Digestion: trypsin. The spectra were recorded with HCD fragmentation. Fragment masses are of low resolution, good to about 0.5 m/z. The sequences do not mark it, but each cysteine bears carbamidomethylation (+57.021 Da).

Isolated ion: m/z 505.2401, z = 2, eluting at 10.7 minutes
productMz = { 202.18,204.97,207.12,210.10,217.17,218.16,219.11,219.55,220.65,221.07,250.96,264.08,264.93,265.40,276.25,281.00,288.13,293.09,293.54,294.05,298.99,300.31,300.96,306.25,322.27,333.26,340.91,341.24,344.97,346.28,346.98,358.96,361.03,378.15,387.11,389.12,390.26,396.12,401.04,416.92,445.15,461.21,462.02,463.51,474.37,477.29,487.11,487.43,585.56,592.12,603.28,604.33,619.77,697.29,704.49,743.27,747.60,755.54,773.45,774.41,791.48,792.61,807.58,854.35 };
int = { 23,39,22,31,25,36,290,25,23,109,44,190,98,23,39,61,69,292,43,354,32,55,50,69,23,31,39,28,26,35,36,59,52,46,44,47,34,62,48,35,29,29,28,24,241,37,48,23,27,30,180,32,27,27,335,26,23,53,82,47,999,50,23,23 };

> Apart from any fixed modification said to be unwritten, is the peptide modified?
No reportable modification.

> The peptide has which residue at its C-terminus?
Arginine, written R.

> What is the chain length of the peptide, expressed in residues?
Its length is 9 residues.

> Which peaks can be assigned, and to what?
* 474.37 = y(4)
* 603.28 = y(5)
* 704.49 = y(6)
* 791.48 = y(7)
* 219.11 = b(2)
* 306.25 = b(3)
* 773.45 = y(7)-H2O
* 288.13 = b(3)-H2O
* 604.33 = y(5) isotope
* 792.61 = y(7) isotope

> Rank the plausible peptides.
SMSTEGNKR
Est. probability: 99%

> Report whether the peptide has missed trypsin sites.
The peptide has 1, after K8.

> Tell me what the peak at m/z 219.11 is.
m/z: 219.11 | Ion: b(2) | Description: the first 2 residues (SM), charge 1+